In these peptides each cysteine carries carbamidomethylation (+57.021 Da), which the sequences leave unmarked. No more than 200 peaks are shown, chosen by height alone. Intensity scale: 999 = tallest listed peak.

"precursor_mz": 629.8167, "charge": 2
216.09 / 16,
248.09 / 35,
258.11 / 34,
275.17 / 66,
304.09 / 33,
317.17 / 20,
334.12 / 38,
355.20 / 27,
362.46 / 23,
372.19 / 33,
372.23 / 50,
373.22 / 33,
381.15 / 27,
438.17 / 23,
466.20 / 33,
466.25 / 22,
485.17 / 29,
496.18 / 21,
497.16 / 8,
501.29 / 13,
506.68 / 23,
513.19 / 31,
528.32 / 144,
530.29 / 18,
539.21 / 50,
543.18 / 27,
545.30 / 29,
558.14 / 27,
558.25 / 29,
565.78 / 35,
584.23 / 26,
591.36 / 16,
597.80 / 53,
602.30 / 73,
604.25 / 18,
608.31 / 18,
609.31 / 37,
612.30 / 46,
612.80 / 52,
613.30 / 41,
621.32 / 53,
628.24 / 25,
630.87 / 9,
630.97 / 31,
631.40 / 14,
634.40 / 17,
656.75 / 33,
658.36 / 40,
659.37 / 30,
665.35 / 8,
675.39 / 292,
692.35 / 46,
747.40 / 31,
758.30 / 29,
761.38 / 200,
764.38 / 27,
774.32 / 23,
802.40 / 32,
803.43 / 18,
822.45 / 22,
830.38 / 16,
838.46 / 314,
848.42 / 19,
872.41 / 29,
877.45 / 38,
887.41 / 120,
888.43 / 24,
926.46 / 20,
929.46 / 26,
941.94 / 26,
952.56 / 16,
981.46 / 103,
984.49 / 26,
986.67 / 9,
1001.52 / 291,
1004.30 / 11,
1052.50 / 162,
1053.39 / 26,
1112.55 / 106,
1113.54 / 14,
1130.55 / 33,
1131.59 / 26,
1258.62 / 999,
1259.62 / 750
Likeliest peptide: GAEYYFRPQK
Est. probability: 0.99
Modifications: none
Molecular formula: C59H83N15O16
Precursor error: +3.7 ppm
Share of listed intensity explained: 61%
Bond coverage: 7 of 9
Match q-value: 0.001
Organism: Flavobacterium johnsoniae
Order not fixed by the main ion series: G1-A2, Q9-K10
What each peak is:
1258.62 → parent
1259.62 → parent iso1
838.46 → y6
675.39 → y5
1001.52 → y7
528.32 → y4
887.41 → b7
1112.55 → y8-H2O
275.17 → y2
372.23 → y3
658.36 → y5-NH3
565.78 → y8²⁺
258.11 → b3
1130.55 → y8
659.37 → y5-NH3 iso1
355.20 → y3-NH3
984.49 → y7-NH3
584.23 → b5
1113.54 → y8-NH3

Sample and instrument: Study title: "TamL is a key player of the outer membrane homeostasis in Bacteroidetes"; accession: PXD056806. Sample: Flavobacterium johnsoniae. Sample conditions: medium: CYE medium. Proteolysis: trypsin. MS instrument: timsTOF Pro.